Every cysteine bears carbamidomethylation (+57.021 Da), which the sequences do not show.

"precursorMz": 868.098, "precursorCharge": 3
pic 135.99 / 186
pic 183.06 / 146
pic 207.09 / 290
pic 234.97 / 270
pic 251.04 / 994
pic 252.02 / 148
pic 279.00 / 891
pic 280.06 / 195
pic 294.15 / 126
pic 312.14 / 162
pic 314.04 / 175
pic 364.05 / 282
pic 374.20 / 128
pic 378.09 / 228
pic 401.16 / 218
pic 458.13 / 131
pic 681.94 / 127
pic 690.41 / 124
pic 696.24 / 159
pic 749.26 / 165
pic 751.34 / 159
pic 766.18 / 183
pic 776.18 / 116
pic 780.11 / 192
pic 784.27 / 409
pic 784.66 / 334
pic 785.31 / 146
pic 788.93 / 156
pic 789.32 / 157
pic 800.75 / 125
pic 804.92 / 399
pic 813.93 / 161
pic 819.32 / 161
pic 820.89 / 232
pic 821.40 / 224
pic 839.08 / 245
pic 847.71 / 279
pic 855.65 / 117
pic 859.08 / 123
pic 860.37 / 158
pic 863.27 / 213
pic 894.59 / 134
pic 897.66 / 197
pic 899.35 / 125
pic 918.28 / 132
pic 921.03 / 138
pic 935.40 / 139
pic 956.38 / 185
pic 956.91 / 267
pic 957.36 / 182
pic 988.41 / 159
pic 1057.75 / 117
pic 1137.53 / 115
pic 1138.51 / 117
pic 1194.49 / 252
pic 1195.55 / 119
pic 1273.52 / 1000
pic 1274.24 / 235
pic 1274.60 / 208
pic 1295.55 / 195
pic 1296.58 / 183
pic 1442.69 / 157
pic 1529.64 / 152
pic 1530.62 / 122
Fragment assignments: y3 (374.20), y5++ (294.15), y7 (821.40), y8 (935.40), y10 (1137.53), y11 (1194.49), y12 (1295.55), y13 (1442.69), y14 (1529.64), y15++ (800.75), y18++ (956.91), b2 (279.00), b3 (378.09), a2 (251.04), imm. Y (135.99), y11 isotope (1195.55), y12 isotope (1296.58), y14 isotope (1530.62)
Candidates, best first:
  DYVANQPLTASFTGSDNAYNVVKK (high)
Mods: none
Chemical formula: C115H176N30O39
Calculated mass: 2601.2711 Da
Matched intensity: 33%
Cleavages seen: 13 of 23
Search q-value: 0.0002
From protein: Peptidase M16C associated (Tery_1179, Q116N7)
Location: 741-764
Organism: Trichodesmium erythraeum
Observed mass: 2601.272 Da

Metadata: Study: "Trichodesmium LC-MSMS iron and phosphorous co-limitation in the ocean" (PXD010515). Organism: Trichodesmium erythraeum IMS101. The sample: strain: IMS101. The peptides result from digestion with trypsin. MS used: Orbitrap Fusion. Expect fragment mass errors of up to 0.5 m/z.